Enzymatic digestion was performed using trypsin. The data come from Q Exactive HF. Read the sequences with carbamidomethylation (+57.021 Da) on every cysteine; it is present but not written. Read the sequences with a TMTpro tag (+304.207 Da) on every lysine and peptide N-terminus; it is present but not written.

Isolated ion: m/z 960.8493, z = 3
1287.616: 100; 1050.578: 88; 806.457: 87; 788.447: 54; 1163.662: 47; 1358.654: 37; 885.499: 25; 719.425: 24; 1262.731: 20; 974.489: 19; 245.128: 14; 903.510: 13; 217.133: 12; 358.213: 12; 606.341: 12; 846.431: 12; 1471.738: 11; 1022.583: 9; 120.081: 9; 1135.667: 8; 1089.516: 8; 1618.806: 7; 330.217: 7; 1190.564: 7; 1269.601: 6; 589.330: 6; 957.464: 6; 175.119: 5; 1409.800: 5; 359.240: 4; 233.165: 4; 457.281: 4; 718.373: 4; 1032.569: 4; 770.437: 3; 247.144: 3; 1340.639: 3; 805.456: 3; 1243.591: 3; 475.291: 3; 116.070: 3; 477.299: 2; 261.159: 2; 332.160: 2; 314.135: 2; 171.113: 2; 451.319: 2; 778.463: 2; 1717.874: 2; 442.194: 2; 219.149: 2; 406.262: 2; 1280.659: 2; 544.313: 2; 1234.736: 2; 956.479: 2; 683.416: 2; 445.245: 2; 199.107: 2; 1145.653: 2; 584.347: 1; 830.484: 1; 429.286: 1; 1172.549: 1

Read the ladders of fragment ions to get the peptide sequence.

Since the precursor at m/z 960.8493 has charge 3+, its neutral mass is 2879.526 Da.

Reading from the C-terminal end, the y series starts at water plus a proton (19.018):
y1 175.119: +156.101 = R
y3 359.240: +184.121 = a gap that fits A + L/I (order open)
y5 589.330: +230.090 = a gap that fits E + T, or M + V (order open)
y6 718.373: +129.043 = E
y? 846.431: +128.058 = a gap that fits Q, or A + G (order open)
y? 974.489: +128.058 = Q
y? 1089.516: +115.027 = D
y? 1190.564: +101.048 = T
y? 1287.616: +97.052 = P
y? 1358.654: +71.038 = A
y? 1471.738: +113.084 = L/I
y? 1618.806: +147.068 = F
y? 1717.874: +99.068 = V
How far from the last y ion to MH+? 1162.66 = a stretch that the mass alone does not identify

b ladder (N-terminus first), start = proton (1.007):
b1 406.262: +405.255 = T with the terminal +304.21
b2 477.299: +71.037 = A
b3 606.341: +129.042 = E
b4 719.425: +113.084 = L/I
b5 806.457: +87.032 = S
b6 903.510: +97.053 = P
b7 1050.578: +147.068 = F
b8 1163.662: +113.084 = L/I
b9 1262.731: +99.069 = V
b10 1409.800: +147.069 = F

That gives TAELSPFLVFLAPTDQ{128.058}E{230.090}{184.121}R; these steps do not settle the rest. L stands for leucine or isoleucine, which have the same mass.

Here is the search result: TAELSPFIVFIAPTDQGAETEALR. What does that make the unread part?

GA weighs 128.059, for the gap of 128.058.
TE weighs 230.090, for the gap of 230.090.
AL weighs 184.121, for the gap of 184.121.
The whole peptide comes to 2879.524 Da, against 2879.526 measured.

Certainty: near certain
Annotation:
mz,ion
120.08,imm. F
171.11,int. PT-CO
175.12,y1
199.11,int. PT
217.13,int. PF-CO
219.15,int. VF-CO
233.17,int. FI-CO
245.13,int. PF
247.14,int. VF
261.16,int. FI
314.14,int. PTD
332.16,int. SPF
358.21,int. PFI
359.24,y3
406.26,b1
442.19,int. PTDQ
445.25,int. LSPF
457.28,int. PFIV
477.30,b2
589.33,y5
606.34,b3
718.37,y6
719.43,b4
778.46,a5
788.45,b5-H2O
806.46,b5
846.43,y8
885.50,b6-H2O
903.51,b6
956.48,y9-H2O
957.46,y9-NH3
974.49,y9
1022.58,a7
1032.57,b7-H2O
1050.58,b7
1089.52,y10
1135.67,a8
1145.65,b8-H2O
1163.66,b8
1172.55,y11-H2O
1190.56,y11
1234.74,a9
1262.73,b9
1269.60,y12-H2O
1287.62,y12
1340.64,y13-H2O
1358.65,y13
1409.80,b10
1471.74,y14
1618.81,y15
1717.87,y16